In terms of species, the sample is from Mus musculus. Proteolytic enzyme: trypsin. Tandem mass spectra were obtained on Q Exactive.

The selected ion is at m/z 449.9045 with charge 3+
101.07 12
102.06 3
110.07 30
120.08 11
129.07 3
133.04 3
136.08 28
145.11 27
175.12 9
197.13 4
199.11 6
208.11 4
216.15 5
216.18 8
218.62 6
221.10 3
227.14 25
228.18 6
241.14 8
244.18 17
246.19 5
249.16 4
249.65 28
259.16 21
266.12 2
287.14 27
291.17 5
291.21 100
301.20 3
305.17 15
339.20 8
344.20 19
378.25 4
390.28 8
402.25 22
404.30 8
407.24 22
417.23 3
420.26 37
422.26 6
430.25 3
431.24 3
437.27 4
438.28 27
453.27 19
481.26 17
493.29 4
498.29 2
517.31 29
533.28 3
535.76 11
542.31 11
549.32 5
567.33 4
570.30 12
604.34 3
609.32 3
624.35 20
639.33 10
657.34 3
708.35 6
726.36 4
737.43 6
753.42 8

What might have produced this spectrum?
[iTRAQ4plex]-VYYSSSPEK[iTRAQ4plex] (0.99)

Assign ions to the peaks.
{"291.21": "y1", "420.26": "y2", "517.31": "y3", "259.16": "y3++", "604.34": "y4", "244.18": "b1", "407.24": "b2", "570.30": "b3", "657.34": "b4", "402.25": "y2-H2O", "639.33": "b4-H2O", "726.36": "b5-H2O", "216.18": "a1", "542.31": "a3", "102.06": "E immonium", "136.08": "Y immonium", "145.11": "intact tag"}

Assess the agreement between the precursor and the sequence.
Error in ppm: -3.3 (calculated m/z 449.9060).

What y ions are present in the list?
y1, y2, y3 and y4.

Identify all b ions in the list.
b1, b2, b3 and b4.